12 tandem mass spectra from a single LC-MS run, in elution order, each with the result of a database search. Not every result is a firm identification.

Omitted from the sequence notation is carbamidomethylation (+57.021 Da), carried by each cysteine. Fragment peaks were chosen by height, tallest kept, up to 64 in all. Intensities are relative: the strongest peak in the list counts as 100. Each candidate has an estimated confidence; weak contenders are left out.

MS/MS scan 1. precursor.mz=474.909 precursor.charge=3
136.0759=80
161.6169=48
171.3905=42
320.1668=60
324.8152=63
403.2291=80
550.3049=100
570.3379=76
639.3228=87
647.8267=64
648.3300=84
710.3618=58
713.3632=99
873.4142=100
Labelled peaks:
imm Y	136.0759
b7 2+	320.1668
y3	403.2291
y4	550.3049
b7	639.3228
y11 2+	647.8267
y11 2+ isotope	648.3300
b8	710.3618
y5	713.3632
b9	873.4142
Candidates:
  GAGRPEAAYFVER: 90%
Calculated monoisotopic mass: 1421.7052 Da
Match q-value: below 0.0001
Organism: Ferrimicrobium acidiphilum
Measured neutral mass: 1421.705 Da
Order not shown by the fragments: G1-A2, G3-A7, V11-R13

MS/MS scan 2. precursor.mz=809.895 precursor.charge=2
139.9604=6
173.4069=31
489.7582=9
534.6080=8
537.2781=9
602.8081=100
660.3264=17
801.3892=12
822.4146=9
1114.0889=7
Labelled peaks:
y8 2+	489.7582
y4	537.2781
y10 2+	602.8081
y11 2+	660.3264
prec-NH3 2+	801.3892
y7	822.4146
Candidates:
  LGEDPERGVEAYQR: 90%
Calculated monoisotopic mass: 1617.7747 Da
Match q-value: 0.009
Organism: Ferrimicrobium acidiphilum
Measured neutral mass: 1617.775 Da
Order not shown by the fragments: L1-E3, P5-E6, G8-E10, A11-R14

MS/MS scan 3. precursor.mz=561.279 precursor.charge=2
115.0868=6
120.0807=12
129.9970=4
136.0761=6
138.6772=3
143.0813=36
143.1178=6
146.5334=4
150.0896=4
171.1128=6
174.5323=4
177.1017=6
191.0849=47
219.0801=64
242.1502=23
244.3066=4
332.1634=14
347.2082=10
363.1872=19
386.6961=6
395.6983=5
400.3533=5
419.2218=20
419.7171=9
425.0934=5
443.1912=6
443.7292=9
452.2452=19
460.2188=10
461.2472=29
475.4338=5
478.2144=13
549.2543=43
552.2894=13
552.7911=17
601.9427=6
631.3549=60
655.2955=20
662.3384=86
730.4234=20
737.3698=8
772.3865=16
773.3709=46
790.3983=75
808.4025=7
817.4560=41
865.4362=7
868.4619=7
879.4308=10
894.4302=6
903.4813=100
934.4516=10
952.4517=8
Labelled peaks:
a2	191.0849
b2	219.0801
int. IQ	242.1502
b3	332.1634
y3	363.1872
y7-H2O 2+	386.6961
y7 2+	395.6983
b4-NH3	443.1912
y8-NH3 2+	443.7292
y8 2+	452.2452
b4	460.2188
y4	478.2144
y5	549.2543
y6	662.3384
y7-H2O	772.3865
y7-NH3	773.3709
y7	790.3983
y8	903.4813
Candidates:
  SMIQLADTDK: 99%
Calculated monoisotopic mass: 1120.5434 Da
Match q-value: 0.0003
Organism: Ferrimicrobium acidiphilum
Measured neutral mass: 1120.543 Da
Order not shown by the fragments: S1-M2, T8-K10
Probable co-eluting peptide: GFANHQPLSVAVNATR [z=3] - y4 461.2472, y6 631.3549, b6 655.2955, y7 730.4234, y8 817.4560, b8 865.4362

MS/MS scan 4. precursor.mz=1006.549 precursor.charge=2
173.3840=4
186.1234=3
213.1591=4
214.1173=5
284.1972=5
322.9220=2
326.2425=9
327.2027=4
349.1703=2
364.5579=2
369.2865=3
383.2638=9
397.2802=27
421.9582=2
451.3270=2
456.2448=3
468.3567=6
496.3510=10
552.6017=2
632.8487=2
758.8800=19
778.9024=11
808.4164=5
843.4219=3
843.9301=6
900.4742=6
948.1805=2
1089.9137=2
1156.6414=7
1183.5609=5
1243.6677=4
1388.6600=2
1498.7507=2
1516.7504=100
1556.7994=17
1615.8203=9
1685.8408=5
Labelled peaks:
b2	213.1591
int. VLA	284.1972
b3	326.2425
a4	369.2865
int. VLAV	383.2638
b4	397.2802
a5	468.3567
b5	496.3510
y13 2+	758.8800
y14 2+	808.4164
y15 2+	843.9301
y16 2+	900.4742
y13-H2O	1498.7507
y13	1516.7504
y14	1615.8203
Candidates:
  LVLAVPSADETLEEELRK: 60%
Measured neutral mass: 2011.083 Da

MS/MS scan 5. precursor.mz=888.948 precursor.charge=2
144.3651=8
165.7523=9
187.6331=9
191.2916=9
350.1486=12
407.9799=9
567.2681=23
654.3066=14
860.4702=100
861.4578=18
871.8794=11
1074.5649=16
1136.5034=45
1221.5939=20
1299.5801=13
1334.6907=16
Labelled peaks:
y8	860.4702
y10	1074.5649
y11	1221.5939
y12	1334.6907
Candidates:
  EIAEIM[Oxidation]DVPLGTVMSR: 90%
Calculated monoisotopic mass: 1775.8798 Da
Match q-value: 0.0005
Organism: Ferrimicrobium acidiphilum
Measured neutral mass: 1775.881 Da
Order not shown by the fragments: E1-E4, D7-V8, P9-R16

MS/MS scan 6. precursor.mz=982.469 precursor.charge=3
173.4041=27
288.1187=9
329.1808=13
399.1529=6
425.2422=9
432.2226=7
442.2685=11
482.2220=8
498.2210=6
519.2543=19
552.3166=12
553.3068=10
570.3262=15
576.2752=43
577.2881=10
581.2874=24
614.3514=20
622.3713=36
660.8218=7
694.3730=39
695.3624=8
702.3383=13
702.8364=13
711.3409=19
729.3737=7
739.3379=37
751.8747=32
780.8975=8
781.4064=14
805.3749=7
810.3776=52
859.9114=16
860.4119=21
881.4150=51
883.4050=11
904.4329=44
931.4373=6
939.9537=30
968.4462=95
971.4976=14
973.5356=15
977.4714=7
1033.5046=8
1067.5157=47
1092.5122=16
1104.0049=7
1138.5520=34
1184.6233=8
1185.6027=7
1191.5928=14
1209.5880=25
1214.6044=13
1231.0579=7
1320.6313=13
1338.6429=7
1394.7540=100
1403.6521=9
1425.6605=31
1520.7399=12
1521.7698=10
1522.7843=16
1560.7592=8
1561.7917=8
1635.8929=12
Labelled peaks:
int. SEA	288.1187
int. AAVS	329.1808
int. PDAD	399.1529
int. VLPD	425.2422
y4	432.2226
b4	482.2220
int. PDADV	498.2210
y5	519.2543
y6	576.2752
b5	581.2874
b12 2+	660.8218
b6	694.3730
b13-H2O 2+	702.3383
b13-NH3 2+	702.8364
b13 2+	711.3409
y7	739.3379
b14-H2O 2+	751.8747
y8	810.3776
b16-H2O 2+	859.9114
b16-NH3 2+	860.4119
y9	881.4150
b17 2+	904.4329
b18-NH3 2+	931.4373
b18 2+	939.9537
y10	968.4462
y11	1067.5157
b10	1092.5122
y12	1138.5520
b11	1191.5928
y13	1209.5880
b12	1320.6313
y14	1338.6429
b13-H2O	1403.6521
y15	1425.6605
b14	1520.7399
Candidates:
  NHMVVLPDADVETVSEAAVSAAYGSAGER: 99%
Calculated monoisotopic mass: 2944.3873 Da
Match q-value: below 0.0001
Organism: Ferrimicrobium acidiphilum
Measured neutral mass: 2944.385 Da
Order not shown by the fragments: N1-V4, P7-D10, A26-R29

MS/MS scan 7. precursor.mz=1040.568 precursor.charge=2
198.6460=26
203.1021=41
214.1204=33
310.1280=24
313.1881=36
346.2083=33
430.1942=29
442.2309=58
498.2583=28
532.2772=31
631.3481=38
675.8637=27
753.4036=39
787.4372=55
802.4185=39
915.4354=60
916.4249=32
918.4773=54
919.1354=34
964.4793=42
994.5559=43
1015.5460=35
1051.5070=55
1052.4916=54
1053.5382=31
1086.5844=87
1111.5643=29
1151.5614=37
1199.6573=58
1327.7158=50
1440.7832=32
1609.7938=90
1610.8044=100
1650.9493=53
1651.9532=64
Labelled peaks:
int. QIA	313.1881
y3	346.2083
b4	430.1942
y5	532.2772
y6	631.3481
b13 2+	675.8637
b7	753.4036
y8	787.4372
b9	994.5559
y10	1015.5460
y11	1086.5844
y12	1199.6573
y13	1327.7158
y14	1440.7832
y16	1650.9493
y16 isotope	1651.9532
Candidates:
  DKDAPILQIADLGVVADAQK: 99%
Calculated monoisotopic mass: 2079.1212 Da
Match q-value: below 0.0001
Organism: Ferrimicrobium acidiphilum
Measured neutral mass: 2079.121 Da
Order not shown by the fragments: D1-A4, P5-I6, D11-L12, A16-D17, A18-K20

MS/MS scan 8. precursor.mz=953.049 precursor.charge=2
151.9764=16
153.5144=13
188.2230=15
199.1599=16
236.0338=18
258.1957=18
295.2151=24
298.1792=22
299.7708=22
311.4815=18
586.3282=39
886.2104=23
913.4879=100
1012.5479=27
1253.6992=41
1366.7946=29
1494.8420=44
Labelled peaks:
b3	298.1792
y6	586.3282
y10	913.4879
y11	1012.5479
y13	1253.6992
y14	1366.7946
y15	1494.8420
Candidates:
  SPIIQLQLVAQGAPLGSGR: 90%
Calculated monoisotopic mass: 1904.0843 Da
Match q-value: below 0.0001
Organism: Ferrimicrobium acidiphilum
Measured neutral mass: 1904.083 Da
Order not shown by the fragments: S1-I3, Q7-L8, A10-A13, P14-R19

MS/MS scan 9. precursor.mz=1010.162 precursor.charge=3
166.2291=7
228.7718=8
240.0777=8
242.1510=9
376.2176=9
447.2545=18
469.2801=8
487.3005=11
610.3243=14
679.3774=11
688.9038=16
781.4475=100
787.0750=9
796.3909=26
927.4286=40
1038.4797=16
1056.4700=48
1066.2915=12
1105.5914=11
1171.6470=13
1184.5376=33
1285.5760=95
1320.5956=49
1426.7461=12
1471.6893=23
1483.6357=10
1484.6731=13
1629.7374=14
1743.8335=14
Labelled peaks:
b3	242.1510
y4	376.2176
y5	447.2545
b5	469.2801
y6	610.3243
b7-NH3	679.3774
y8	796.3909
y9	927.4286
y10	1056.4700
b11	1171.6470
y11	1184.5376
y12	1285.5760
y14	1471.6893
Candidates:
  GLALNLNLQYANGNTSVTQEMDAYASAAK: 90%
Calculated monoisotopic mass: 3027.4608 Da
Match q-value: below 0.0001
Organism: Ferrimicrobium acidiphilum
Measured neutral mass: 3027.464 Da
Order not shown by the fragments: G1-A3, L4-N5, L6-A11, N12-T15, S16-V17, D22-A23, S26-K29

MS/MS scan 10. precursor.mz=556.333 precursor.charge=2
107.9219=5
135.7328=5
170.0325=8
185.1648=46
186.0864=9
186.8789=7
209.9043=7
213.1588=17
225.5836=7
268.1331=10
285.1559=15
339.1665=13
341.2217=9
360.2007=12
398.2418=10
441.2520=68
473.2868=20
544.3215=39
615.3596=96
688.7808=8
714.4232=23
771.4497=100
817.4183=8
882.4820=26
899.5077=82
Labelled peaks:
a2	185.1648
int. QG	186.0864
b2	213.1588
int. VQG	285.1559
b3	341.2217
y3	360.2007
b4	398.2418
y4	473.2868
y5	544.3215
y6	615.3596
y7	714.4232
y8	771.4497
y9-NH3	882.4820
y9	899.5077
Candidates:
  LVQGVAALNAR: 99%
Calculated monoisotopic mass: 1110.6509 Da
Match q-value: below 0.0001
Organism: Ferrimicrobium acidiphilum
Measured neutral mass: 1110.651 Da
Order not shown by the fragments: L1-V2, N9-R11

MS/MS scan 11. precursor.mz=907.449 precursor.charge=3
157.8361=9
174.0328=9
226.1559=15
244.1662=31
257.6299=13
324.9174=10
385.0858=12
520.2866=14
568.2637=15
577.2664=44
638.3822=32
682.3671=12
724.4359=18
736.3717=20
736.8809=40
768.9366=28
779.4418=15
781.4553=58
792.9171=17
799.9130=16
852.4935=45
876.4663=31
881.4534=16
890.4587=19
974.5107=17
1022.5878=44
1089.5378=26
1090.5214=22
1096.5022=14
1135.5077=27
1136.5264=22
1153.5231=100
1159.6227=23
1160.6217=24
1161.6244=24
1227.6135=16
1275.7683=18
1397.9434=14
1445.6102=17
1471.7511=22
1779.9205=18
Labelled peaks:
y2-H2O	226.1559
y2	244.1662
y14 2+	638.3822
y7	724.4359
y8	781.4553
y9	852.4935
y11	1022.5878
b12	1445.6102
Candidates:
  LIDDMFETMYDAPGVGLAGPQVGVPK: 60%
Measured neutral mass: 2719.325 Da

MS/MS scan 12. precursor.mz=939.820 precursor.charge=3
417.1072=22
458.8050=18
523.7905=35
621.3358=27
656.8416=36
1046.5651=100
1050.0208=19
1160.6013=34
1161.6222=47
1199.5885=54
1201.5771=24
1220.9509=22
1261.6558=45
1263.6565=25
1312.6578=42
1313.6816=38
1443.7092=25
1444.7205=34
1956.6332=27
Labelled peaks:
y9 2+	523.7905
y5	621.3358
b12 2+	656.8416
y9	1046.5651
y10	1160.6013
b11	1199.5885
y11	1261.6558
b12	1312.6578
b13	1443.7092
b13 isotope	1444.7205
Candidates:
  LRELVDEDTAGIMLTNPNTLGLFER: 90%
Calculated monoisotopic mass: 2816.4378 Da
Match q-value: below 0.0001
Organism: Ferrimicrobium acidiphilum
Measured neutral mass: 2816.438 Da
Order not shown by the fragments: L1-G11, P17-L20, G21-R25

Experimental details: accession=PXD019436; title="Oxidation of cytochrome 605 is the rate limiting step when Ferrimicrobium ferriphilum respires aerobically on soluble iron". The sample derives from Ferrimicrobium acidiphilum DSM 19497. The study asks which respiratory proteins let the acidophilic actinobacterium Ferrimicrobium acidiphilum oxidise extracellular ferrous iron, combining in situ absorbance kinetics on intact cells with genomic and proteomic analysis. For the proteome, a single cell pellet was digested and fractionated offline into 12 fractions, each analysed by LC-MS/MS. The sample: strain: DSM 19497; material: cells. Proteolysis was carried out with trypsin. Instrument and fragmentation method: Orbitrap Fusion, HCD.